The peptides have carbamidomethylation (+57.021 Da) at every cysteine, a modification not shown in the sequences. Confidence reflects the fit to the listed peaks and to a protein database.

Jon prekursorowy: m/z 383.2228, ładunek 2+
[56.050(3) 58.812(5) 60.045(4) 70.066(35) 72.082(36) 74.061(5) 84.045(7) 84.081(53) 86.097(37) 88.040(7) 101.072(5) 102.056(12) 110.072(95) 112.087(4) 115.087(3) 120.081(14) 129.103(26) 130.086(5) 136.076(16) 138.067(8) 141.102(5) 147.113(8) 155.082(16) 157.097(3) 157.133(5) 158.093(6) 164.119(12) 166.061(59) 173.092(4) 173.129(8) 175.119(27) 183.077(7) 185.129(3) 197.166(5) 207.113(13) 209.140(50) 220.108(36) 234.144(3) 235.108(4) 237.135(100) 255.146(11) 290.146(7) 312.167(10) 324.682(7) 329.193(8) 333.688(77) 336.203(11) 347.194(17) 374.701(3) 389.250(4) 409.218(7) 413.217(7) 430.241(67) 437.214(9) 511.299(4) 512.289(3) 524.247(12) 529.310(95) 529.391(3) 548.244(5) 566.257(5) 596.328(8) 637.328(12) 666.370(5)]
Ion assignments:
* 70.066 = imm. P
* 72.082 = imm. V
* 74.061 = imm. T
* 110.072 = imm. H
* 112.087 = imm. R-NH3
* 155.082 = int GP
* 158.093 = y1-NH3
* 175.119 = y1
* 207.113 = y4-NH3(2+)
* 209.140 = a2
* 237.135 = b2
* 255.146 = y2-NH3
* 312.167 = y3-NH3
* 324.682 = y6-H2O(2+)
* 329.193 = y3
* 333.688 = y6(2+)
* 336.203 = b3
* 413.217 = y4-NH3
* 430.241 = y4
* 511.299 = y5-H2O
* 529.310 = y5
* 666.370 = y6
Interpretation: VHVTGPR
How sure: confident, 98%
Molecular formula: C33H56N12O9 | Calculated mass: 764.4293 Da | Precursor error: +2.3 ppm | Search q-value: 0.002 | Measured neutral mass: 764.431 Da | Cleavage: one end was not made by the enzyme | Order taken from the database: G5-P6

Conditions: The digest was prepared with trypsin. Fragmentation | HCD.